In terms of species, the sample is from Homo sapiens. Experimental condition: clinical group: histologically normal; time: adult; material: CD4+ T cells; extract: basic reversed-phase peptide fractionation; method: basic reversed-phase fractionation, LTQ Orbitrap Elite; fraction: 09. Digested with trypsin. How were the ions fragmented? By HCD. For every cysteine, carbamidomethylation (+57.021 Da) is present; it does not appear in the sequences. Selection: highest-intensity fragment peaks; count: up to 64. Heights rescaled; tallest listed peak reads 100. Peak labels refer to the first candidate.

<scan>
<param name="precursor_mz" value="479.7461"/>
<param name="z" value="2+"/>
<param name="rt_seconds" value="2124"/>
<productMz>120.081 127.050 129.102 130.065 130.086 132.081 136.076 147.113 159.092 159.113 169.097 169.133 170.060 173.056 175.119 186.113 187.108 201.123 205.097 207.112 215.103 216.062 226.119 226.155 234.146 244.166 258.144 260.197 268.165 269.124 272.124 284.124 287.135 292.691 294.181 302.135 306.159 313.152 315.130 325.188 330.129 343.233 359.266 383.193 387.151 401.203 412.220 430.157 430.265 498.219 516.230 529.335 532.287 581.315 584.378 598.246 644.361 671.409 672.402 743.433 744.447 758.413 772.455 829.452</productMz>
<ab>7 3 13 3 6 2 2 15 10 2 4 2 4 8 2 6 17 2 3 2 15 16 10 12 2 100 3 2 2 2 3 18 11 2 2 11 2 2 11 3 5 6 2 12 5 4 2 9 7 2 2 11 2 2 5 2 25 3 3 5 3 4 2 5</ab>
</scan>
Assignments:
ion	m/z
y(1)-H2O	129.102
y(1)-NH3	130.086
y(1)	147.113
internal-VS-CO	159.113
internal-VS-H2O	169.097
internal-VS	187.108
internal-DV	215.103
b(2)	216.062
y(2)-H2O	226.155
y(2)	244.166
internal-DVS-H2O	284.124
a(3)	287.135
internal-DVS	302.135
b(3)	315.130
internal-DVD	330.129
y(3)	343.233
internal-VDVS	401.203
b(4)	430.157
y(4)	430.265
y(5)	529.335
b(6)-H2O	598.246
y(6)	644.361
y(7)	743.433
Rank 1: (carb)-GDVDVSVPK (prob. 99%)
PTMs: carbamylation on the N-terminus
Chemical formula: C40H67N11O16
Calculated monoisotopic mass: 957.4767 Da
Error: +1.0 ppm
Intensity explained: 70%
Taxon: Homo sapiens
Observed mass: 957.478 Da
Residues whose order the peaks leave open: G1-D2